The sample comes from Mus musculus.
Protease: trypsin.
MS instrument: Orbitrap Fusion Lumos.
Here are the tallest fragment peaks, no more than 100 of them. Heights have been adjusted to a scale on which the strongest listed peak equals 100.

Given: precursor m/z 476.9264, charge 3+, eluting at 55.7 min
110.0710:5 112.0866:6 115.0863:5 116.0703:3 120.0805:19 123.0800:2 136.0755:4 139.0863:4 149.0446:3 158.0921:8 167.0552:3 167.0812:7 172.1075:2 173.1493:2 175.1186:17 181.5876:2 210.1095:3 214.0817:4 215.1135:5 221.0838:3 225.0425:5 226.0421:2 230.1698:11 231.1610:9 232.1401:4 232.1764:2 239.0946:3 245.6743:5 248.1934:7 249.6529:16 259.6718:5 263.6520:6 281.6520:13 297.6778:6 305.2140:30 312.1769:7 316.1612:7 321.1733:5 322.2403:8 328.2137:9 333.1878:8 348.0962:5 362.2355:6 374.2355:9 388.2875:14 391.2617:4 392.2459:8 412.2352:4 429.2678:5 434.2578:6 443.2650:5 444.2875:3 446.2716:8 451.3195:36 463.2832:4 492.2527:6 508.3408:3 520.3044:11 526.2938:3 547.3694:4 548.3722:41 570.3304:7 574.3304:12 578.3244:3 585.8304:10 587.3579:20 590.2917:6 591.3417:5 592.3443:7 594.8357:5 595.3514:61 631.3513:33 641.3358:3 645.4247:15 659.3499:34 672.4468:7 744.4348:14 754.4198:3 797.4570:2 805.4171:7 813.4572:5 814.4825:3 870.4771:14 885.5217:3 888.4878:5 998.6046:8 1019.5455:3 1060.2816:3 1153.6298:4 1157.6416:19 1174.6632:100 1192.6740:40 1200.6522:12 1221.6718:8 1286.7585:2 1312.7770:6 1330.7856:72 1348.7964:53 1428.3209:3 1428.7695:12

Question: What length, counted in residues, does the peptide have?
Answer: 11 residues long.

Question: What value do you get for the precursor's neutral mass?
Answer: 1427.757 Da; that is (m/z − 1.00728) times 3.

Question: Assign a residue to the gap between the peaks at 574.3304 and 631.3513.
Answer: The interval measures 57.0209 and matches glycine (G), residue mass 57.0215.

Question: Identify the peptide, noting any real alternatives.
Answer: (tmtpro)-RGS(ph)LGGALTGR
Confidence in the match: high, 99%

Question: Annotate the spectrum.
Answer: 175.1186 (y1) | 232.1401 (y2) | 333.1878 (y3) | 446.2716 (y4) | 574.3304 (y6) | 631.3513 (y7) | 744.4348 (y8) | 231.1610 (b1++) | 259.6718 (b2++) | 492.2527 (b7++) | 158.0921 (y1-NH3) | 215.1135 (y2-NH3) | 316.1612 (y3-NH3) | 813.4572 (y9-H3PO4) | 870.4771 (y10-H3PO4) | 587.3579 (b3-H3PO4) | 814.4825 (b6-H3PO4) | 885.5217 (b7-H3PO4) | 443.2650 (b7-H3PO4++) | 998.6046 (b8-H3PO4) | 1428.7695 (prec) | 112.0866 (imm. R-NH3) | 305.2140 (tag ion)